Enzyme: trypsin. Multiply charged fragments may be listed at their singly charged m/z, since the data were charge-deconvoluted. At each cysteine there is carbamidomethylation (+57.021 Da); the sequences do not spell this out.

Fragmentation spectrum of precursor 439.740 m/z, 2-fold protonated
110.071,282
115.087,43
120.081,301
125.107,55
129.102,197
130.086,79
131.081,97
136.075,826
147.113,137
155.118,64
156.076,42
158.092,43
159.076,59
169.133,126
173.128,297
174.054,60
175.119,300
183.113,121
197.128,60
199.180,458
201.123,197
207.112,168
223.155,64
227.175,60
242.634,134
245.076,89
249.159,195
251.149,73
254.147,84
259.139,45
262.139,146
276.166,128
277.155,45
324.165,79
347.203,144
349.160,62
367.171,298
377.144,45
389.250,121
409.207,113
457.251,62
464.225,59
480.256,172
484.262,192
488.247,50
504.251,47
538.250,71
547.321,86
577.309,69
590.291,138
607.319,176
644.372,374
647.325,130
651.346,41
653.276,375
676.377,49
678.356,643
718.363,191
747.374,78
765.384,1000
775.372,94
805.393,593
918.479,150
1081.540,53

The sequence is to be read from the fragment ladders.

Precursor (2+) at m/z 439.740: neutral mass 877.465 Da.

Here is the y series, read from the C-terminus and starting from water plus a proton (19.018):
y1 175.119: +156.101 = R
y2 276.166: +101.047 = T
y3 389.250: +113.084 = L/I
y(n) 607.319: +218.069 = maybe A + M(+15.99), or M + S; order not shown
y(n) 678.356: +71.037 = A
y(n) 765.384: +87.028 = S
Spacing between the final y ion and MH+: 113.09 = L/I

That gives LSA[218.069 Da]LTR; these steps do not settle the rest. I and L are not distinguished.

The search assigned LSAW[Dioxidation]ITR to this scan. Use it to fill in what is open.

Gap 218.069 -> W[Dioxidation] (218.069)
Whole peptide: calculated 877.466 Da, measured 877.465.

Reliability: probable, 90%
Assigned peaks: 175.12 is y1 +R, 276.17 is y2 +T, 389.25 is y3 +I, 607.32 is y4 +W[Dioxidation], 678.36 is y5 +A, 765.38 is y6 +S, 201.12 is b2 +LS, 158.09 is y1-NH3, 259.14 is y2-NH3, 590.29 is y4-NH3, 747.37 is y6-H2O, 183.11 is b2-H2O, 254.15 is b3-H2O, 173.13 is a2, 377.14 is internal-SAW[Dioxidation]